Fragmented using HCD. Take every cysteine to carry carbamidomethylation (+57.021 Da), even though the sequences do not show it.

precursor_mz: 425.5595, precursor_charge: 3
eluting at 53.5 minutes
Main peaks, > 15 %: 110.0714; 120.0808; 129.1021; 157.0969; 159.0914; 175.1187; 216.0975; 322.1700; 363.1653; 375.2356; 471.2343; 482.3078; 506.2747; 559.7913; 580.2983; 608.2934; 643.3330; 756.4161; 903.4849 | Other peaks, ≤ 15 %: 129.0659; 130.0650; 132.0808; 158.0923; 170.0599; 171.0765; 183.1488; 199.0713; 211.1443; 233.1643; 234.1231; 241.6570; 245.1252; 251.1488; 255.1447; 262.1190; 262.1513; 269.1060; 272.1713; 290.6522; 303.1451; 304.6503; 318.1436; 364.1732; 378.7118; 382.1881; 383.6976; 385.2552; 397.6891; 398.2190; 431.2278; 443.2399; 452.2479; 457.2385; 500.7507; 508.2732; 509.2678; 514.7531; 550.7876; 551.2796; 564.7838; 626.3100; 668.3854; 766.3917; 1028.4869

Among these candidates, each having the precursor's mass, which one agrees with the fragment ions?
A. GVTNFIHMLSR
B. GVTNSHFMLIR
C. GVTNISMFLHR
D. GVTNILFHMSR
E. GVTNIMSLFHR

A, GVTNFIHMLSR. Ion types: b and y; matched: 13 for A, 7 for B, 7 for C, 8 for D and 7 for E.

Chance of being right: 99%
Ions assigned:
175.12 y1
262.15 y2
375.24 y3
506.27 y4
643.33 y5
322.17 y5++
756.42 y6
378.71 y6++
903.48 y7
452.25 y7++
509.27 y8++
559.79 y9++
157.10 b2
158.09 y1-NH3
245.13 y2-NH3
626.31 y5-NH3
443.24 y7-H2O++
500.75 y8-NH3++
551.28 y9-NH3++
129.10 a2
216.10 internal TN
234.12 internal NF-CO
251.15 internal IH
262.12 internal NF
269.11 internal HM
363.17 internal TNF
382.19 internal IHM
398.22 internal FIH
110.07 imm. H
120.08 imm. F